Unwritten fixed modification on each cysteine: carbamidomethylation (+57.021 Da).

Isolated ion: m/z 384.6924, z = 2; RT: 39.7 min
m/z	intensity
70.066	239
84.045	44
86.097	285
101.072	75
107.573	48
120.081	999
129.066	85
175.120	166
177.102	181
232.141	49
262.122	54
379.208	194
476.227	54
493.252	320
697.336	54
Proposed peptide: AGFNFGR
Probability correct: 0.99
Next best: -
Calculated mass: 767.3715 Da
Share of listed intensity explained: 70%
Bond coverage: 6 of 6
Neutral mass: 767.370 Da
Residues whose order the peaks leave open: none
Assignments:
70.066	239	none
84.045	44	none
86.097	285	none
101.072	75	a2+
107.573	48	none
120.081	999	immonium F
129.066	85	b2+
175.120	166	y1+
177.102	181	none
232.141	49	y2+
262.122	54	none
379.208	194	y3+
476.227	54	y4-NH3+
493.252	320	y4+
697.336	54	y6+

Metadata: Organism(s): Microbacterium sp. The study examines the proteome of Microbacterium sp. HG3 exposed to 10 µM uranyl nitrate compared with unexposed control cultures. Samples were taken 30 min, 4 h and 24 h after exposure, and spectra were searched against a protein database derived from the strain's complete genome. The protease here was trypsin. Recorded on Q Exactive HF.